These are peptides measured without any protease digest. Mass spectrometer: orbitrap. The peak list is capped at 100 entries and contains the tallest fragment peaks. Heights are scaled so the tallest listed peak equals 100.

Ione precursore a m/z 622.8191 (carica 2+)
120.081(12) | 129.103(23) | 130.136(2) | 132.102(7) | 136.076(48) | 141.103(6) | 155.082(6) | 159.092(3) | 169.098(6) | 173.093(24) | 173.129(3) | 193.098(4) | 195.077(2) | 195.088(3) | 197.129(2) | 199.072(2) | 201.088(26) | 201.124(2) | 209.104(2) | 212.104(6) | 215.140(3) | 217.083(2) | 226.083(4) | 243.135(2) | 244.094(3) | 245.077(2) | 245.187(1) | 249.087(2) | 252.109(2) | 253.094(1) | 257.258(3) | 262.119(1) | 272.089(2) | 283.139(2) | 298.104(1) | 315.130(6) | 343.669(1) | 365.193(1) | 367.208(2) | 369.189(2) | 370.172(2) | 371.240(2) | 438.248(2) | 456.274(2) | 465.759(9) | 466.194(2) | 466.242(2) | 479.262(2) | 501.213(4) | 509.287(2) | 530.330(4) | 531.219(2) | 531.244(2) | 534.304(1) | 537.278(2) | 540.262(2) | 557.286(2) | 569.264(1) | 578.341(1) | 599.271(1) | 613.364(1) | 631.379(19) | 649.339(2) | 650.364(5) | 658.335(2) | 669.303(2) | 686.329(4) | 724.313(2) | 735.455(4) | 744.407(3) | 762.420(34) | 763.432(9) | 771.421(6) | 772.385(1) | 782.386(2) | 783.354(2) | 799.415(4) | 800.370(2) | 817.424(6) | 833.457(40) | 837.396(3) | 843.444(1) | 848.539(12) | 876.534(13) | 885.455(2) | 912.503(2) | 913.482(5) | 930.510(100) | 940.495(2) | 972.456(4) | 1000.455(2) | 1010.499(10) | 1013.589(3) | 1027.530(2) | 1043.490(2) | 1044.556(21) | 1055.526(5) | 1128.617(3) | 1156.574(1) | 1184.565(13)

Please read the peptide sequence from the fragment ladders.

Precursor at m/z 622.8191 and 2+, hence neutral mass 1243.624 Da.

y ladder as read from the C-terminus, with water plus a proton (19.018) as the base:
y1 132.102: +113.084 = L/I
y2 245.187: +113.085 = L/I
y4 530.330: +285.143 = possibly E + R, or V + W
y5 631.379: +101.049 = T
y6 762.420: +131.041 = M
y7 833.457: +71.037 = A
y8 930.510: +97.053 = P
y9 1044.556: +114.046 = N
Delta mass, final y ion to intact peptide (MH+): 200.07 = possibly A + E, or C + P

b series from the N-terminal end, starting value H+ (1.007):
b2 201.088: +200.081 = possibly A + E, or C + P
b3 315.130: +114.042 = N
b(n) 1000.455: +685.325 = a gap, not read here
What remains between the final b ion and the whole peptide (MH+, less water)? 226.17 = maybe L/I + L/I

From these steps alone: (200.081 Da)NPAMT(285.143 Da)LL. L is written for L/I.

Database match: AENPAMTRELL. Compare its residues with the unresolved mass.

200.081 Da is AE, whose residues add up to 200.080.
285.143 Da is RE, whose residues add up to 285.144.
The whole peptide comes to 1243.623 Da, against 1243.624 measured.

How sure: 99%
Identified fragments:
930.510 → y8
833.457 → y7
762.420 → y6
201.088 → b2
173.093 → a2
1044.556 → y9
631.379 → y5
465.759 → y8++
132.102 → y1
169.098 → PA internal
315.130 → b3
141.103 → PA-CO internal
212.104 → NP internal
913.482 → y8-NH3
686.329 → PAMTRE internal
226.083 → EN-H2O internal
530.330 → y4
972.456 → a9
244.094 → EN internal
744.407 → y6-H2O
215.140 → EL-CO internal
283.139 → NPA internal
466.194 → b5-NH3
912.503 → y8-H2O
557.286 → PAMTR internal
1027.530 → y9-NH3
243.135 → EL internal
1000.455 → b9
245.187 → y2
298.104 → b3-NH3
613.364 → y5-H2O
1156.574 → y10-NH3